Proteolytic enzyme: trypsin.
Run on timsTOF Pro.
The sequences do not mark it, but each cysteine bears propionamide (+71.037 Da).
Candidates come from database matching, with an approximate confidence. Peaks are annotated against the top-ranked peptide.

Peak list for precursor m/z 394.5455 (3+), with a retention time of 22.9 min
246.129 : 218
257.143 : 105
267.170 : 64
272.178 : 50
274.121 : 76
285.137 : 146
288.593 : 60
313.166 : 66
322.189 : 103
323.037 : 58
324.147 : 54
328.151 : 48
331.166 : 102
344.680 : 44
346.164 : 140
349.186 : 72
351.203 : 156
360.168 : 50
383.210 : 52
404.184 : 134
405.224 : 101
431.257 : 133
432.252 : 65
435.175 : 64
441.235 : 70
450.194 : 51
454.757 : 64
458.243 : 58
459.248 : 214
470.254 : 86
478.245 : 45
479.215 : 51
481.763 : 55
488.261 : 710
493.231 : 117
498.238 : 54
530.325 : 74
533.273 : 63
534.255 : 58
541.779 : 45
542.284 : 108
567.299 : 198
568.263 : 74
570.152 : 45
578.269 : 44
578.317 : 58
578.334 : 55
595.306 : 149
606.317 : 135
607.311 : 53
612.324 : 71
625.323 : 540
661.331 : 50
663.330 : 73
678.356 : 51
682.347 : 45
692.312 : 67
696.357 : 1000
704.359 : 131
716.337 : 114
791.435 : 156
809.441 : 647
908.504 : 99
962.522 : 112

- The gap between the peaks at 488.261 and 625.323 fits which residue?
  For a gap of 137.062, the match is histidine (H), with residue mass 137.059.

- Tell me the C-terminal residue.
  The residue is lysine (K).

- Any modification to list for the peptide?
  None to report.

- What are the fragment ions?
  351.203 [y3]; 488.261 [y4]; 625.323 [y5]; 313.166 [y5²⁺]; 696.357 [y6]; 809.441 [y7]; 405.224 [y7²⁺]; 908.504 [y8]; 454.757 [y8²⁺]; 541.779 [y9²⁺]; 274.121 [b2]; 470.254 [y4-H2O]; 533.273 [y9-NH3²⁺]; 246.129 [a2]; 285.137 [HF internal]; 322.189 [LAH internal]; 346.164 [AHH internal]; 458.243 [CVLA internal]; 459.248 [LAHH internal]; 479.215 [HHFG internal]; 493.231 [AHHF internal]

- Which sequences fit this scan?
  VCVLAHHFGK
Estimated probability: 0.99